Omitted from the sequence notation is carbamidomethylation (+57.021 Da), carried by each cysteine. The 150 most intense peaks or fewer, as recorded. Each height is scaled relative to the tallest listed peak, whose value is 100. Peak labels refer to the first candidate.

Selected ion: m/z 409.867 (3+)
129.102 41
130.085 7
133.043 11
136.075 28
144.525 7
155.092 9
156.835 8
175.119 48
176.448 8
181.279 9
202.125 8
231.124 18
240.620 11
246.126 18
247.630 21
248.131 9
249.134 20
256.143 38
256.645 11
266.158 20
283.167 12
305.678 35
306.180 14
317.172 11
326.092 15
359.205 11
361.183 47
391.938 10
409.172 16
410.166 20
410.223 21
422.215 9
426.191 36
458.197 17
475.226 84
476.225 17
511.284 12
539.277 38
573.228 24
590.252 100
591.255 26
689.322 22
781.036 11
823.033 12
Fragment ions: 175.119 [y1 +R] | 361.183 [y3 +GE] | 475.226 [y4 +N] | 590.252 [y5 +D] | 689.322 [y6 +V] | 266.158 [b2 +KH] | 426.191 [b3 +C] | 539.277 [b4 +I] | 458.197 [y4-17] | 573.228 [y5-17] | 249.134 [b2-17] | 511.284 [a4] | 133.043 [immonium C(cam)] | 476.225 [y4 M+1] | 591.255 [y5 M+1]
Best match: KHCIVDNGER (confident)
Monoisotopic mass: 1226.5826 Da
Explained intensity: 54%
Bond coverage: 7 of 9
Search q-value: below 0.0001
Neutral mass: 1226.579 Da
Stretches of unproven order: K1-H2, G8-E9

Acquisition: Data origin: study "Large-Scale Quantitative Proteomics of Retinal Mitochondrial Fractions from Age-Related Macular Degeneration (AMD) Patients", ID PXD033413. The specimen is from Homo sapiens. Experimental condition: material: retinal pigment epithelium, organelle-enriched fraction; clinical group: early AMD (Minnesota Grading System stage 2). Digested with trypsin. Instrument used: Orbitrap Fusion Lumos.